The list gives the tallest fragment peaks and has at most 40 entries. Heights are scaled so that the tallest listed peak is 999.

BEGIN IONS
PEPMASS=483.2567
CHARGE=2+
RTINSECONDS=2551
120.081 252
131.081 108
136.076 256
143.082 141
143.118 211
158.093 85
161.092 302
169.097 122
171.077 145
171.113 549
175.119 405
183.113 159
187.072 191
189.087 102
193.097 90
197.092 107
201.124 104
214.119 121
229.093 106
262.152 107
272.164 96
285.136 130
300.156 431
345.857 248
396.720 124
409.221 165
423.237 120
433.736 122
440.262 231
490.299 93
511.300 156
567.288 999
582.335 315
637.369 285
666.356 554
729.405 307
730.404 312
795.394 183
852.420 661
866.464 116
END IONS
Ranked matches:
#1 LGEVGTFSR, probability 99%
PTMs: none | Molecular formula: C42H68N12O14 | Share of listed intensity explained: 53% | Cleavages seen: 7 of 8 | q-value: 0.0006 | Protein: Proteasome 26S non-ATPase subunit 3 (PTSG_02100, F2U2M6) | Residues: 331-339 | Organism: Salpingoeca rosetta | Residues the ladder does not order: G5-T6
Annotated peaks:
ion	m/z
F immonium	120.081
a(2)+	143.118
y(1)-NH3+	158.093
b(2)+	171.113
y(1)+	175.119
int(GE)	187.072
y(2)+	262.152
a(3)+	272.164
b(3)+	300.156
y(3)+	409.221
y(5)+	567.288
y(6)+	666.356
y(7)+	795.394
y(8)+	852.420

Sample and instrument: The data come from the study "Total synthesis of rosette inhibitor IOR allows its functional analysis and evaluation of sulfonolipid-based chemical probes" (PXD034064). The peptides come from proteins digested with trypsin.